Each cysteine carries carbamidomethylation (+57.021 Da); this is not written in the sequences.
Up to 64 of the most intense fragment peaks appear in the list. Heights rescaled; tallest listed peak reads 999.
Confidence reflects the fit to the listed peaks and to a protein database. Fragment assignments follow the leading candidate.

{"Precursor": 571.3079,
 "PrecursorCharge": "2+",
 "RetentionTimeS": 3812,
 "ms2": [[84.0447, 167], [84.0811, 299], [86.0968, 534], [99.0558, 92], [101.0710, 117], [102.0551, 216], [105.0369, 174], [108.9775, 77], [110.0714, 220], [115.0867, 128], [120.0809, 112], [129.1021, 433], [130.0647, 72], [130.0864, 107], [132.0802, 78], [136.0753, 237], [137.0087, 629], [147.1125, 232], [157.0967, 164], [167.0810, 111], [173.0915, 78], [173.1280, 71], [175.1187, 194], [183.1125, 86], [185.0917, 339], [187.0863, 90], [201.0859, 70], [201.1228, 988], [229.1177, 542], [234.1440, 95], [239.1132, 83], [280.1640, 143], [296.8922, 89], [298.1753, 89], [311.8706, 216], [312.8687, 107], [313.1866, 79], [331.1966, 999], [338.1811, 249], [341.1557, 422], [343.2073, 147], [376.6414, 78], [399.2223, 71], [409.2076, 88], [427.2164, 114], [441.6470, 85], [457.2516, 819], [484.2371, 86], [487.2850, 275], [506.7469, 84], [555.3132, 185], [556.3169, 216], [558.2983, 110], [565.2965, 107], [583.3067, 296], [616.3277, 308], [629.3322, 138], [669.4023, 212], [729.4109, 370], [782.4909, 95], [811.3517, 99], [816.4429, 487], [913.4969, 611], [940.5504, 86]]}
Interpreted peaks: 147.1125 = y1 +K; 234.1440 = y2 +S; 331.1966 = y3 +P; 487.2850 = y5 +GV; 616.3277 = y6 +E; 729.4109 = y7 +L; 816.4429 = y8 +S; 913.4969 = y9 +P; 457.2516 = y9(2+); 229.1177 = b2 +VE; 129.1021 = y1-H2O; 130.0864 = y1-NH3; 313.1866 = y3-H2O; 201.1228 = a2; 298.1753 = a3; 157.0967 = internal GV; 167.0810 = internal PS-H2O; 185.0917 = internal PS; 399.2223 = internal LEGV; 427.2164 = internal EPSL; 484.2371 = internal PSLEG; 583.3067 = internal PSLEGV; 84.0447 = imm E-H2O; 84.0811 = imm K-NH3; 86.0968 = imm L/I; 102.0551 = imm E
Putative IDs:
  VEPSLEGVPSK | 0.99
PTMs: none; Calculated mass: 1140.6027 Da; Error: -1.2 ppm; Explained intensity: 61%; Bond coverage: 8 of 10; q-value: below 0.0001
Further peaks fit a co-eluting peptide: AESAIIVANPR (2+, m/z 570.82): 175.1187 = y1; 201.0859 = b2; 556.3169 = y5; 669.4023 = y6; 782.4909 = y7; 940.5504 = y9

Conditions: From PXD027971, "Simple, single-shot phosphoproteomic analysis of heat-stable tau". The study covers Macaca mulatta and Rattus norvegicus. Recorded for this sample: material: dorsolateral prefrontal cortex; time: 25.3 years of age; age group: aged; extract: heat-stable fraction, total lysate (unenriched). The proteins had been digested by trypsin. MS used: Q Exactive.